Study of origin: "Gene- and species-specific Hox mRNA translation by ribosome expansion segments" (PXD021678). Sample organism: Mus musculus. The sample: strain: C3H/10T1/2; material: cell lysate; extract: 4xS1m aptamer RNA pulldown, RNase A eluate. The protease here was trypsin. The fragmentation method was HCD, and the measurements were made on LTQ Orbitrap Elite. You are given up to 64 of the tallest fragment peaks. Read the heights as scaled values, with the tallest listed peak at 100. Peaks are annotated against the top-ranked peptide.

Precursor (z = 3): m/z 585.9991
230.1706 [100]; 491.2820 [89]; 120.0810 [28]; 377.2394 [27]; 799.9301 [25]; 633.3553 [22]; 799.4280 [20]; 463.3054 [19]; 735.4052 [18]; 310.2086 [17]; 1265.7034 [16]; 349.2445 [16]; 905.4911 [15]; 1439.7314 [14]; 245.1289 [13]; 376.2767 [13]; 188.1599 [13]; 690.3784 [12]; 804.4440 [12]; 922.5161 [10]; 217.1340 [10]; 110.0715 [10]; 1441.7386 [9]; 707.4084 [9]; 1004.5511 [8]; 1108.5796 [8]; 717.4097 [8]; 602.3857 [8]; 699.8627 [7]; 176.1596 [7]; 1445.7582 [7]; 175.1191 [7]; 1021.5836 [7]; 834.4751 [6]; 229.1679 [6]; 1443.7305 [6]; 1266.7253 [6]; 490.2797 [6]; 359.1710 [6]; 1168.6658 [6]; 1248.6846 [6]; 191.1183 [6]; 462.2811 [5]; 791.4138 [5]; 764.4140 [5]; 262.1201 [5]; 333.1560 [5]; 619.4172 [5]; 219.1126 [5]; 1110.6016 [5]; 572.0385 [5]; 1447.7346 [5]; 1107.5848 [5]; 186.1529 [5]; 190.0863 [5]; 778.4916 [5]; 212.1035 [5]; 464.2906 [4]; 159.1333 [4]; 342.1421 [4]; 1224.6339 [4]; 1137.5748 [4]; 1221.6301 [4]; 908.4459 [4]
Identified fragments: {"120.0810": "imm. F", "212.1035": "internal NP", "217.1340": "internal PF-CO", "230.1706": "tag ion", "245.1289": "internal PF", "310.2086": "y3 2+", "349.2445": "a1", "359.1710": "internal NPF", "376.2767": "y1", "377.2394": "b1", "463.3054": "y2", "491.2820": "b2", "602.3857": "y3-NH3", "619.4172": "y3", "633.3553": "y9 2+", "690.3784": "y10 2+", "707.4084": "a4", "717.4097": "y4-NH3", "735.4052": "b4", "804.4440": "y5-NH3", "834.4751": "b5", "905.4911": "y6-NH3", "922.5161": "y6", "1004.5511": "b7-H2O", "1021.5836": "y7", "1137.5748": "b8", "1168.6658": "y8", "1248.6846": "y9-NH3", "1265.7034": "y9"}
Assignment: [TMT6plex]-FNPFVTSDRSK[TMT6plex] - 0.99
Monoisotopic mass: 1754.9721 Da
Error: +1.9 ppm
Bond coverage: 8 of 10
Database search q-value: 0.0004
Measured neutral mass: 1754.975 Da
Stretches of unproven order: T6-D8